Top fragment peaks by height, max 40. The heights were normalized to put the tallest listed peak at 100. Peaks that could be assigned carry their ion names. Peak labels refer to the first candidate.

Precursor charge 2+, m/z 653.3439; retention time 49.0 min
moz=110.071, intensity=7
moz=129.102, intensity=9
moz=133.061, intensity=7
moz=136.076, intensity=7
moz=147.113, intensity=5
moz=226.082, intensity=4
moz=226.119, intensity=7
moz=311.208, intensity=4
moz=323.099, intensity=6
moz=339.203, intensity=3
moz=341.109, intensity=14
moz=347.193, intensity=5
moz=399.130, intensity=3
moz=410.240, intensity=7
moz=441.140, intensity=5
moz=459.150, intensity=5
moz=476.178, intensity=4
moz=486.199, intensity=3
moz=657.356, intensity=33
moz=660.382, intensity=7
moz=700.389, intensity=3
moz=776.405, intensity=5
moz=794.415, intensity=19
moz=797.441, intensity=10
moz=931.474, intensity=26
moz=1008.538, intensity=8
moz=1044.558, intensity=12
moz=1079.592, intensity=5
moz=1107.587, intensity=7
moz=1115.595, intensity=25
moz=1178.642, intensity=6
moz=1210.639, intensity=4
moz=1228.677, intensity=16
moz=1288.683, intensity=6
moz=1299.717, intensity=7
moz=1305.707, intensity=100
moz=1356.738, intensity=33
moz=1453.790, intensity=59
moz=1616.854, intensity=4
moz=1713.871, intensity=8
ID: none found

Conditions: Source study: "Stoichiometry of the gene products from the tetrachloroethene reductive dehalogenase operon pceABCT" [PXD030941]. Digestion: trypsin. The instrument was Orbitrap Exploris 480.